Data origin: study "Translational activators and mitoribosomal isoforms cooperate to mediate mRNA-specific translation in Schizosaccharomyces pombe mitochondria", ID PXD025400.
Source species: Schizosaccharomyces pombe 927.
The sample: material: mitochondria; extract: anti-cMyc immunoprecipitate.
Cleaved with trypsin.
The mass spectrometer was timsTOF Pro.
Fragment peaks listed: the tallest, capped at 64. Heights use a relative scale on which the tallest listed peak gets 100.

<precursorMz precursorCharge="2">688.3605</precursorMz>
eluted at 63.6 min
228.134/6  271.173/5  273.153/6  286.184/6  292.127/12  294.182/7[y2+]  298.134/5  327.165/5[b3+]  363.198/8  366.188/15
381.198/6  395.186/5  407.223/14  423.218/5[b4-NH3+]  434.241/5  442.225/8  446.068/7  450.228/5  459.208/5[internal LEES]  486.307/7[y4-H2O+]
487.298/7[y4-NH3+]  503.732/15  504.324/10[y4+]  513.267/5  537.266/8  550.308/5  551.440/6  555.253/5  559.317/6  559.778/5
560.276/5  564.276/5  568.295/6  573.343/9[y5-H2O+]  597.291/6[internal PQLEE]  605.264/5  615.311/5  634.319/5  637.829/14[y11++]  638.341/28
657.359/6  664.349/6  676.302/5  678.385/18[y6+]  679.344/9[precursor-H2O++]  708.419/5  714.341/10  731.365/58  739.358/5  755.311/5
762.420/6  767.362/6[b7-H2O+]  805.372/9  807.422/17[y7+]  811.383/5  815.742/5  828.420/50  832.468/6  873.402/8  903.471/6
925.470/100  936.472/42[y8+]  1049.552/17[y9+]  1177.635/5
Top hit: TPQLEESSPIFK
Estimated confidence: almost certain, 99%
Elemental formula: C62H98N14O21; Calculated mass: 1374.7031 Da; Mass error: +2.4 ppm; Intensity explained: 26%; Bonds covered: 7 of 11; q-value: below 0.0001; From protein: Vacuolar protein sorting-associated protein 53 (vps53, P87129); Protein positions: 702-713; Species: Schizosaccharomyces pombe; Precursor neutral mass: 1374.706 Da; Stretches of unproven order: P2-Q3, P9-I10, F11-K12